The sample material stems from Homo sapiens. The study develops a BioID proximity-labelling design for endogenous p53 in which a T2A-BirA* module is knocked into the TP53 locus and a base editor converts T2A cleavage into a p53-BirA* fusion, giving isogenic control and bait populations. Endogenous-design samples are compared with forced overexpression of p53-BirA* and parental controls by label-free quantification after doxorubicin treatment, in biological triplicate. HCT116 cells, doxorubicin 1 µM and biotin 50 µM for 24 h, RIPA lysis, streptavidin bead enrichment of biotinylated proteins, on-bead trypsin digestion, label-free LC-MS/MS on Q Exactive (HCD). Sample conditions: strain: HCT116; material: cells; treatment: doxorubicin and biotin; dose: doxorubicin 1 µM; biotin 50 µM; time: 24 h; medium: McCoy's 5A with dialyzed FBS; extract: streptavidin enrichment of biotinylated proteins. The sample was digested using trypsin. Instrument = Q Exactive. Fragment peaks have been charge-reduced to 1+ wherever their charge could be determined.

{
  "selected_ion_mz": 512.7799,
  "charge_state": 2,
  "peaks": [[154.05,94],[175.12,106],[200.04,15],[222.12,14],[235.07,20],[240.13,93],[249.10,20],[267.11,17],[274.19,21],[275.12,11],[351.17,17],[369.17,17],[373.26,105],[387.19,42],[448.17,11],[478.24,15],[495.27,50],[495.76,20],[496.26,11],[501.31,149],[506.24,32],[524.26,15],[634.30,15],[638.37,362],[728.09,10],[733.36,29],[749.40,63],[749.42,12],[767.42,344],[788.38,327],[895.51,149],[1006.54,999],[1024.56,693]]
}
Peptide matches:
1. EKEHQVVR: 0.99
Elemental formula: C43H73N15O14
Theoretical neutral mass: 1023.5461 Da
Mass error: -0.9 ppm
Explained intensity: 57%
Bond coverage: 7 of 7
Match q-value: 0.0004
Source protein: Pinin (PNN, Q9H307)
Location: 292-299
Taxon: Homo sapiens
Neutral mass: 1023.545 Da
Stretches of unproven order: none
Peak labels: prec (1024.56), y5 (638.37), y6 (767.42), y4 (501.31), y7 (895.51), y1 (175.12), y3 (373.26), b2-18 (240.13), y6-18 (749.40), b3 (387.19), b4-18 (506.24), b6-18 (733.36), y2 (274.19), b3-18 (369.17)